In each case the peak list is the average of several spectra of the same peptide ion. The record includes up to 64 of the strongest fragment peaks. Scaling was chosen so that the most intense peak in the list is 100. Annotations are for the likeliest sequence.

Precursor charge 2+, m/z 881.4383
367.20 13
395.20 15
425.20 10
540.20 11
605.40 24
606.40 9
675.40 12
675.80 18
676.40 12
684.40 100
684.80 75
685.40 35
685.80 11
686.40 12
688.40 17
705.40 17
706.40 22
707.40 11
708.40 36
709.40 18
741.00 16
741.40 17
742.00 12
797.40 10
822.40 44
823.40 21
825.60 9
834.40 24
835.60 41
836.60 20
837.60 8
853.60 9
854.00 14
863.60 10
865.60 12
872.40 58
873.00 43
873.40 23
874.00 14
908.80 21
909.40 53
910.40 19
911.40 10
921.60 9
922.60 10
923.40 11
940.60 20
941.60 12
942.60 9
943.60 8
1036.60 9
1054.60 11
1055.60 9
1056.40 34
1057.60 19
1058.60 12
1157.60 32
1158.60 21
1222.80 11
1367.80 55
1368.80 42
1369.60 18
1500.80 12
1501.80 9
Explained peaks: 684.40 is y12(2+), 872.40 is parent-H2O(2+), 1367.80 is y12, 909.40 is y8, 822.40 is y7, 1368.80 is y12 M+1, 835.60 is b8-H2O, 708.40 is y6, 1056.40 is y9, 1157.60 is y10, 605.40 is b6, 706.40 is b7, 823.40 is y7 M+1, 1158.60 is y10 M+1, 836.60 is b8-H2O M+1, 940.60 is b9, 910.40 is y8 M+1, 1057.60 is y9 M+1, 709.40 is y6 M+1, 688.40 is b7-H2O, 741.00 is y13(2+), 395.20 is b4, 367.20 is a4, 941.60 is b9 M+1, 1500.80 is b14, 1054.60 is b10, 707.40 is b7 M+1, 1222.80 is b12, 540.20 is y4, 425.20 is y3, 922.60 is b9-H2O, 797.40 is y14(2+), 853.60 is b8, 1501.80 is b14 M+1, 1036.60 is b10-H2O, 1055.60 is b10 M+1, 606.40 is b6 M+1
Rank 1: Q(pyro)GLLPLTFSNPADYDK - 0.99
PTMs: cyclisation to pyroglutamate on Q1
Molecular formula: C81H120N18O26
Calculated mass: 1760.8621 Da
Share of listed intensity explained: 65%
Backbone bonds with an ion: 11 of 15
Order taken from the database: Q1-G2, P5-L6, P11-A12, D15-K16

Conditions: In terms of species, the sample is from Danio rerio. Ions fragmented via CID. Fragment masses are of low resolution, good to about 0.5 m/z.